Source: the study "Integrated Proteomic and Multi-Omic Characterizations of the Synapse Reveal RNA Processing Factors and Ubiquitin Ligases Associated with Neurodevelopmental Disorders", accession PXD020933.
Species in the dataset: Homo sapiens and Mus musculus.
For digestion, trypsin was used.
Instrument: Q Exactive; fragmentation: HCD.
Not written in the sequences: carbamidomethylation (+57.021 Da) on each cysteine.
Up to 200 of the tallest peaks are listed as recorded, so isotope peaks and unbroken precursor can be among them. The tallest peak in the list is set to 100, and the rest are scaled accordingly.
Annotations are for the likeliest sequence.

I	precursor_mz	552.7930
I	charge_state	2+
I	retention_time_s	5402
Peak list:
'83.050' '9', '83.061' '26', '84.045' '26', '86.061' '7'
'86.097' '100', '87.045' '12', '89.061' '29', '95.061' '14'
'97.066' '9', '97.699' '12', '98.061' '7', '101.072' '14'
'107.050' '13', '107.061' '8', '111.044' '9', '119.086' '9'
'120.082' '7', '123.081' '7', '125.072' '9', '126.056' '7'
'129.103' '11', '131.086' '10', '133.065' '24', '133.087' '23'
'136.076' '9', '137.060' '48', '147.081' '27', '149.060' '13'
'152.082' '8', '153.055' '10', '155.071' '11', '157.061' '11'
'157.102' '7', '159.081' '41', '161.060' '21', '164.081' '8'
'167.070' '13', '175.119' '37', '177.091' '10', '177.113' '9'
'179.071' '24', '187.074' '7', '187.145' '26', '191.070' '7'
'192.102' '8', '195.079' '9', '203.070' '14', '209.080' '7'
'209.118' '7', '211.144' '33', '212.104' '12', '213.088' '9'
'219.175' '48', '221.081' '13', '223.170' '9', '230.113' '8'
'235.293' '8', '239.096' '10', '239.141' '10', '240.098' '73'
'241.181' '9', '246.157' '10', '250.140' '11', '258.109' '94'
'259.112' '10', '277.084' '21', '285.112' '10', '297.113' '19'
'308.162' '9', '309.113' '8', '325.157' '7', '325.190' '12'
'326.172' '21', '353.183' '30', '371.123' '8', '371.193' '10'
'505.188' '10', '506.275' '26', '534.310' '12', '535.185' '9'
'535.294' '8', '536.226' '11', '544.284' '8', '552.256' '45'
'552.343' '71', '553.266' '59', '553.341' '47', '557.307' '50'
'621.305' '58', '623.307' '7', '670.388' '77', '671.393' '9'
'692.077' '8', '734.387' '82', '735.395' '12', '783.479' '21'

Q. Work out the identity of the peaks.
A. y1 +R 175.119, y2 +A 246.157, y4 +M[Oxidation]I 506.275, y5 +D 621.305, y6 +L 734.387, b1 +[Formyl]-Q 157.061, b2 +T 258.109, b3 +L 371.193, y5-64 557.307, y6-64 670.388, y7-64 783.479, b2-18 240.098, b3-18 353.183, a2 230.113, immonium Q-17 84.045, immonium L/I 86.097, immonium Q 101.072, b2 iso1 259.112, y6-64 iso1 671.393, y6 iso1 735.395

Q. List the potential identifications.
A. [Formyl]-QTLLDM[Oxidation]IAR, probability 90%

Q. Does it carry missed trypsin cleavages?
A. Count: 0.

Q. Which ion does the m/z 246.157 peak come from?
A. Ion y2 is the peak at m/z 246.157: the last 2 residues (AR), charge 1+.

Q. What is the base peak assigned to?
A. m/z 86.097, ion immonium L/I, the immonium ion of leucine or isoleucine.